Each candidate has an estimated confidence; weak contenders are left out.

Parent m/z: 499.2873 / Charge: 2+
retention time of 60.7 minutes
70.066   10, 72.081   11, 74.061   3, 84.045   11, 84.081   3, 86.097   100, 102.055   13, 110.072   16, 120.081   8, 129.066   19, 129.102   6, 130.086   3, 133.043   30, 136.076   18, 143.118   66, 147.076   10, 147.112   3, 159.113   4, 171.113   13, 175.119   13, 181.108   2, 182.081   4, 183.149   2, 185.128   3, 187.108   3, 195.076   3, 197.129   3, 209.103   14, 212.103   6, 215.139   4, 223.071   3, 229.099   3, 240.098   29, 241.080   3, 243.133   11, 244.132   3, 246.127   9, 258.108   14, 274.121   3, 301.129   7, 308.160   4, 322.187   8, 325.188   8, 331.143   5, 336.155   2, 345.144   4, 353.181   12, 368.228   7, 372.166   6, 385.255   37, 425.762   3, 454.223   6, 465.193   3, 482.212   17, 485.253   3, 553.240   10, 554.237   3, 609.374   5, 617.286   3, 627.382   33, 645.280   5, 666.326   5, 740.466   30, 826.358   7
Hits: {"EQIELPLR": "95%"}
Monoisotopic mass: 996.5604 Da; Precursor error: -0.3 ppm; Matched intensity: 47%; Bond coverage: 4 of 7; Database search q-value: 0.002; Protein match: AAA family ATPase (GL50803_0016867, A8BUY7); Location: 233-240; Organism: Giardia intestinalis; Order not shown by the fragments: E1-Q2, E4-L5, P6-L7
Peak annotations:
| m/z | ion |
|---|---|
| 70.066 | Imm-P |
| 84.045 | Imm-E-H2O |
| 86.097 | Imm-L/I |
| 102.055 | a(1)+ |
| 175.119 | y(1)+ |
| 215.139 | internal IE-CO |
| 240.098 | b(2)-H2O+ |
| 241.080 | b(2)-NH3+ |
| 243.133 | internal IE |
| 258.108 | b(2)+ |
| 353.181 | b(3)-H2O+ |
| 368.228 | y(3)-NH3+ |
| 385.255 | y(3)+ |
| 425.762 | y(7)-H2O++ |
| 609.374 | y(5)-H2O+ |
| 627.382 | y(5)+ |
| 740.466 | y(6)+ |

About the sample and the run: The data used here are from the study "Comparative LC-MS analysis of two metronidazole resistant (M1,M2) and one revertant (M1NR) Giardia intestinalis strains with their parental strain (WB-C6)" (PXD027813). The sample was taken from Giardia lamblia ATCC 50803. Proteolysis was carried out with trypsin. Acquired on Q Exactive Plus with HCD.